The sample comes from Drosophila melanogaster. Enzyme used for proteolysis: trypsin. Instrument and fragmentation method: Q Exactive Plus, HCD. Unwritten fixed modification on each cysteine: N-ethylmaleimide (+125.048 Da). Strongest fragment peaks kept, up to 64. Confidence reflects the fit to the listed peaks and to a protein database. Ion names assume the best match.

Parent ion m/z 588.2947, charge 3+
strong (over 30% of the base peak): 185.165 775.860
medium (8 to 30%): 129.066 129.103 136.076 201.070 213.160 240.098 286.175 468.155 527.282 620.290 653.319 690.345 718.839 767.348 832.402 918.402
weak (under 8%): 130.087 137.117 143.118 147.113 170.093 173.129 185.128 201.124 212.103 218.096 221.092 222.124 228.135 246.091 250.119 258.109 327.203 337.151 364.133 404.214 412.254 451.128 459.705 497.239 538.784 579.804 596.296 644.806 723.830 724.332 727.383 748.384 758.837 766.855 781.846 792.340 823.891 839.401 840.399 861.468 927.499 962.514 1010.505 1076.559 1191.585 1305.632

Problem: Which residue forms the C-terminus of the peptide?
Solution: The residue is lysine (K).

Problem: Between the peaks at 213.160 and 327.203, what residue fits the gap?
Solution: Subtraction gives 114.043, which matches the residue mass of asparagine (N) (114.043).

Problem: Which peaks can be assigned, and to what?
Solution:
m/z 129.066: int GA
m/z 129.103: y1-H2O+
m/z 130.087: y1-NH3+
m/z 147.113: y1+
m/z 185.165: a2+
m/z 213.160: b2+
m/z 218.096: int NM-CO
m/z 228.135: int LN
m/z 240.098: int EGA-H2O
m/z 246.091: int NM
m/z 258.109: int EGA
m/z 327.203: b3+
m/z 404.214: y4+
m/z 538.784: y10++
m/z 596.296: y11++
m/z 620.290: y6+
m/z 644.806: y12-NH3++
m/z 653.319: y12++
m/z 718.839: y13++
m/z 748.384: y7+
m/z 766.855: y14-H2O++
m/z 767.348: y14-NH3++
m/z 775.860: y14++
m/z 823.891: y15-NH3++
m/z 832.402: y15++
m/z 861.468: y8+
m/z 962.514: y9+
m/z 1076.559: y10+
m/z 1191.585: y11+
m/z 1305.632: y12+

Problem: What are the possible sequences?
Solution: VLNMNDNTLKSEGAEK
ID confidence: 99%
Lower-ranked matches: none in contention

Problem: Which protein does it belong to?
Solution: Ran GTPase-activating protein (RanGAP, Q9VIW3), residues 236 to 251 (shared; other genes: 1).

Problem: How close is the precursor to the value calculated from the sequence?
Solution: A theoretical m/z of 588.2928 puts the error at +3.1 ppm.

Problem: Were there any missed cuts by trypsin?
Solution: 1, namely after K10.